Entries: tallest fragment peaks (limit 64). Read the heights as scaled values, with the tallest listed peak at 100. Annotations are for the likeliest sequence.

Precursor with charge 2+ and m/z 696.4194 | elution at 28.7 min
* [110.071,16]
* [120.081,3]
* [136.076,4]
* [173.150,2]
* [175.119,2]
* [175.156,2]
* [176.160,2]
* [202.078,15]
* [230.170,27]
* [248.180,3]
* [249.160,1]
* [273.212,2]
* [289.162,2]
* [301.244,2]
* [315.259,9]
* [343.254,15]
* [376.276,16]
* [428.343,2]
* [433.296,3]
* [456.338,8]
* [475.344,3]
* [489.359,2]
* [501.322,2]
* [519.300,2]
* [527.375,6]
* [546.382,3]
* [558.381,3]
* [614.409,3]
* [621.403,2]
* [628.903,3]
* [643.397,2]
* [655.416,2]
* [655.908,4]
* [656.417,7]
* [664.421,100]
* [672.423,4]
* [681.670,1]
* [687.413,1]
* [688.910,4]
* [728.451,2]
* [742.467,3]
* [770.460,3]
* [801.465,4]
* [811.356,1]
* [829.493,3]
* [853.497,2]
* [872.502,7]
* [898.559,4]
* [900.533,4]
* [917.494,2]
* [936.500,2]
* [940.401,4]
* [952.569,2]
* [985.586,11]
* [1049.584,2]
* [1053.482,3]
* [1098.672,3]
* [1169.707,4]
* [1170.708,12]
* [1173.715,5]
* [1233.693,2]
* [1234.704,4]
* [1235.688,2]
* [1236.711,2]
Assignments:
230.170	whole tag
315.259	a1
343.254	b1
376.276	y1
428.343	a2
456.338	b2
475.344	y2
527.375	b3
558.381	y3-64
656.417	b4
664.421	parent-64(2+)
672.423	y4-64
687.413	parent-18(2+)
742.467	a5
770.460	b5
801.465	y5-64
853.497	b6-64
872.502	y6-64
917.494	b6
936.500	y6
952.569	b7-64
985.586	y7-64
1049.584	y7
Ranked matches:
1. [+229.1629]-IIAENM[+15.9949]VK[+229.1629] (prob. 99%)
Mods: a TMT 6/10/11-plex tag on the N-terminus, oxidation on M6 and a TMT 6/10/11-plex tag on K8
Elemental formula: C56[13C]8H112N12[15N]2O17S
Explained intensity: 63%
Bond coverage: 7 of 7
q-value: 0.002
Observed mass: 1390.824 Da
Likely co-fragmented peptide: [+229.1629]-GITINTAHIEYETENR (3+), giving y1 175.119, y2 289.162, b3 501.322, b4 614.409, b5 728.451, y6 811.356, b6 829.493, b7 900.533, y7 940.401, y8 1053.482

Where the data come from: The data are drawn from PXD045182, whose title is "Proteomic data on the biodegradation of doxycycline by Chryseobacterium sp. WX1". Species: Chryseobacterium sp. P567. Experimental condition: strain: WX1; material: cells; time: 24 h; medium: doxycycline degradation medium. Digested with trypsin. Mass spectrometer Orbitrap Exploris 480, fragmentation HCD.